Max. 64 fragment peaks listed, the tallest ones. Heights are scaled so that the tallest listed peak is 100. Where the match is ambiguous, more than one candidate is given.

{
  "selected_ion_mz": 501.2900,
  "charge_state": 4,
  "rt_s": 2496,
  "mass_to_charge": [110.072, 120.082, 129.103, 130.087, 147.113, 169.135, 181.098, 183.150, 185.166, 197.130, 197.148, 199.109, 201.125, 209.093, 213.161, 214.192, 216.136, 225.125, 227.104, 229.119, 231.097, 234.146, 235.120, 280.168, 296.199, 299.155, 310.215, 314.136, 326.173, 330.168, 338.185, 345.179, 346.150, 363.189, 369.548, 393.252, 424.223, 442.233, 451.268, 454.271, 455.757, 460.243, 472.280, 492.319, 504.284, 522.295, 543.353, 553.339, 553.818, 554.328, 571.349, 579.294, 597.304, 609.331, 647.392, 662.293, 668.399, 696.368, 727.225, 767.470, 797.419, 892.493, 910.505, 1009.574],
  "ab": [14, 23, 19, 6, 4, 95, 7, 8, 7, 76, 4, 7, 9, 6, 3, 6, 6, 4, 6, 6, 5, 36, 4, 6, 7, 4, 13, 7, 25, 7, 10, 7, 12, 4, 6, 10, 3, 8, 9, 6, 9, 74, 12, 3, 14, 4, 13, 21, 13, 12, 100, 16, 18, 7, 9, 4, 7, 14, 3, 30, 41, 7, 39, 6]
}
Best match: KLTEVPVEPVLTVHPESK
Chance of being right: 99%
PTMs: none; Elemental formula: C91H152N22O28; Monoisotopic mass: 2001.1146 Da; Share of listed intensity explained: 88%; Bond coverage: 14 of 17; Protein match: Pinin (PNN, Q9H307); Protein positions: 536-553
Ion assignments:
110.072	H immonium
129.103	y1-H2O
130.087	y1-NH3
147.113	y1
169.135	int VP-CO
185.166	int VL-CO
197.130	int VP
199.109	int EP-CO
201.125	int TV
209.093	int EP-H2O
213.161	int VL
214.192	a2
216.136	y2-H2O
227.104	int EP
229.119	int EV
231.097	int TE
234.146	y2
235.120	int HP
296.199	int VPV
299.155	y5^2+
310.215	int PVL
314.136	int PES
326.173	int EVP
330.168	int TEV
338.185	int TVH
345.179	y3-H2O
363.189	y3
369.548	y10^3+
442.233	y4-H2O
451.268	int LTVH
454.271	b4-H2O
455.757	y8^2+
460.243	y4
472.280	b4
522.295	int PVEPV
543.353	a5
553.339	b5-H2O
553.818	y10^2+
571.349	b5
579.294	y5-H2O
597.304	y5
609.331	y11-H2O^2+
647.392	int PVLTVH
668.399	b6
696.368	y6
767.470	b7
797.419	y7
892.493	y8-H2O
910.505	y8
1009.574	y9

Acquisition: organism=Homo sapiens. The method of fragmentation was HCD.